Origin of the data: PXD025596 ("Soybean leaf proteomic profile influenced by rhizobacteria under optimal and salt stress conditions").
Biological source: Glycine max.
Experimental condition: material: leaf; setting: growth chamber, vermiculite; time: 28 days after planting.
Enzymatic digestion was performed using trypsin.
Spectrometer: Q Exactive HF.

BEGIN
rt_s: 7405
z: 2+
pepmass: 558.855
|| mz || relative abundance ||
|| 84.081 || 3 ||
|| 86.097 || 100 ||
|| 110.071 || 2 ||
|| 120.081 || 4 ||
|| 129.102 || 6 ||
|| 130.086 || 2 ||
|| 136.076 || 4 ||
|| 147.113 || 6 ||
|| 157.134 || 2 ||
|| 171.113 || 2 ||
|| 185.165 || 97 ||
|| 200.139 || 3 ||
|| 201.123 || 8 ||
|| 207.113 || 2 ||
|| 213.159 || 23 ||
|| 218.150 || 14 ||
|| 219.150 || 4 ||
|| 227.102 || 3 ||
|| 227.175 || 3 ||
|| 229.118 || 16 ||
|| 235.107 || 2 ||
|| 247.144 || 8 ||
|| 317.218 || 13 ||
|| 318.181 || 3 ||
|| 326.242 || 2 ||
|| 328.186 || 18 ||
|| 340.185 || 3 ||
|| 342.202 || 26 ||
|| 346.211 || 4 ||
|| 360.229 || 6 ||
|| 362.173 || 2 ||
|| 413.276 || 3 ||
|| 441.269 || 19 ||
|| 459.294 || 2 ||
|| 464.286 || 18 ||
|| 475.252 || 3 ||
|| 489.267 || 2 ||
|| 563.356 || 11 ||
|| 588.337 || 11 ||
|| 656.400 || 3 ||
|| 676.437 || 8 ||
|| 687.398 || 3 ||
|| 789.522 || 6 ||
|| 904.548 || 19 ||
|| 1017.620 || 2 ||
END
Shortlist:
1) VIDLLVFVAK (99%)
Modifications: none
Elemental formula: C55H93N11O13
Theoretical neutral mass: 1115.6954 Da
Backbone bonds with an ion: 8 of 9
Neutral mass: 1115.695 Da
Order not shown by the fragments: V1-I2
Fragment matches:
147.113  y1 +K
218.150  y2 +A
317.218  y3 +V
464.286  y4 +F
563.356  y5 +V
676.437  y6 +L
789.522  y7 +L
904.548  y8 +D
213.159  b2 +VI
328.186  b3 +D
441.269  b4 +L
129.102  y1-H2O
130.086  y1-NH3
200.139  y2-H2O
201.123  y2-NH3
185.165  a2
413.276  a4
171.113  int VA
219.150  int VF-CO
227.175  int LL
229.118  int ID
247.144  int VF
318.181  int FVA
326.242  int LLV
342.202  int IDL
346.211  int VFV
360.229  int LVF
459.294  int LVFV
84.081  immonium K-NH3
86.097  immonium L/I
120.081  immonium F